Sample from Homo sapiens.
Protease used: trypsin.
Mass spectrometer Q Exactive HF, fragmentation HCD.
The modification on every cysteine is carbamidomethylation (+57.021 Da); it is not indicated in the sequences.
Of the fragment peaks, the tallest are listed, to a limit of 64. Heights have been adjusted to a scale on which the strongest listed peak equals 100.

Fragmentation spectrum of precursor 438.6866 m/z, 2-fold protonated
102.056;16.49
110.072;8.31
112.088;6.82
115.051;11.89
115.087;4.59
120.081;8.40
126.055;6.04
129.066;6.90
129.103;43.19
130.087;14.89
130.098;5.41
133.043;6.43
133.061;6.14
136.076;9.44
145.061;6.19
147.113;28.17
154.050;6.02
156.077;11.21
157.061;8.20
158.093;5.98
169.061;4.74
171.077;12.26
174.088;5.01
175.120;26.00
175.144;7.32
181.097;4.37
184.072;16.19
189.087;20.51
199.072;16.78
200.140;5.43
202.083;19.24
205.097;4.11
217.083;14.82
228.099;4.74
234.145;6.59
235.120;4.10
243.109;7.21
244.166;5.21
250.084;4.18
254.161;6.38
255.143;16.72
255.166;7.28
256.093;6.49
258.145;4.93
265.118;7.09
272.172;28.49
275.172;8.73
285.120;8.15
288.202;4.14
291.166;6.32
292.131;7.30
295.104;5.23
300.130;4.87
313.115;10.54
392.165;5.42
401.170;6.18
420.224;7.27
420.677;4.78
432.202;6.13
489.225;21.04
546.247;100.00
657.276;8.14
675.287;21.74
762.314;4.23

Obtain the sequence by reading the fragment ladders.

Charge 2+ and m/z 438.6866 put the neutral mass of the precursor at 875.359 Da.

y ions read from the C-terminal end; the starting point is water plus a proton (19.018):
y1 175.120: +156.102 = R
y2 272.172: +97.052 = P
y3 432.202: +160.030 = C(+57.02)
y4 489.225: +57.023 = G
y5 546.247: +57.022 = G
y6 675.287: +129.040 = E
From: last y ion; to: whole peptide (MH+); difference: 201.08 = possibly N + S (order not shown)

b-ion series, N-terminus onward, starting at 1.007 (a proton):
b? 115.051: +114.044 = possibly N, or G + G
b? 202.083: +87.032 = S

Sequence with mass gaps: [gap 114.044]SEGGCPR.

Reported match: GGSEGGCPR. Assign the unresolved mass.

GG weighs 114.043, for the gap of 114.044.
The whole peptide comes to 875.356 Da, against 875.359 measured.

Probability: 99%
Fragment assignments: 546.25 y5; 272.17 y2; 175.12 y1; 675.29 y6; 489.23 y4; 189.09 internal-SE-CO; 202.08 b3; 199.07 internal-SE-H2O; 255.14 y2-NH3; 102.06 Imm-E; 184.07 b3-H2O; 217.08 internal-SE; 115.05 b2; 313.12 b4-H2O; 657.28 y6-H2O; 112.09 Imm-R-NH3; 133.04 Imm-C(cam); 254.16 y2-H2O; 145.06 internal-GS; 401.17 y8-H2O(2+); 432.20 y3; 158.09 y1-NH3; 174.09 a3